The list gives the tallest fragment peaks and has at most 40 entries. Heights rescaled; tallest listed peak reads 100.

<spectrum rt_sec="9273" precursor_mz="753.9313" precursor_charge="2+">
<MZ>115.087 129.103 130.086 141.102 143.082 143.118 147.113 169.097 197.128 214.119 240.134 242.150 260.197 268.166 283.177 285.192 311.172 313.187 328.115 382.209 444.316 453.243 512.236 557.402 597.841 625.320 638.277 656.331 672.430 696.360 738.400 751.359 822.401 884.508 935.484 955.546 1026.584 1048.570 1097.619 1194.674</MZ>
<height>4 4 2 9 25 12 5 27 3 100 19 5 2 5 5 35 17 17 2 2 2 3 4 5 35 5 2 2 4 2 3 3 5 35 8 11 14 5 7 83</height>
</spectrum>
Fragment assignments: y1 (147.113), y2 (260.197), y4 (444.316), y5 (557.402), y6 (672.430), y8 (884.508), y9 (955.546), y10 (1026.584), y11 (1097.619), y12 (1194.674), y12^2 (597.841), b2 (143.082), b3 (214.119), b4 (313.187), y1-18 (129.103), y1-17 (130.086), a2 (115.087), a4 (285.192), int(PA-28) (141.102), int(PA) (169.097), int(VP) (197.128), int(PAA) (240.134), int(AAV) (242.150), int(AVP) (268.166), int(PAAA) (311.172), int(PDD) (328.115), int(PDDLA) (512.236), int(PDDLAL) (625.320)
Top candidate: AAAVPAAAPDDLALLK
Assignment confidence: 0.99
Molecular formula: C68H115N17O21
Monoisotopic mass: 1505.8453 Da
Precursor error: +1.8 ppm
Intensity explained: 90%
Bond coverage: 12 of 15
Taxon: Homo sapiens
Order not shown by the fragments: P9-D10, A13-L14

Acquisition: The sample analysed here came from Homo sapiens. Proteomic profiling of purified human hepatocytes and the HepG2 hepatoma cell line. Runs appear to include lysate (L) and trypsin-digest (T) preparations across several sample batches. Sample conditions: method: Q Exactive, LC-MS/MS. How were the ions fragmented? By HCD.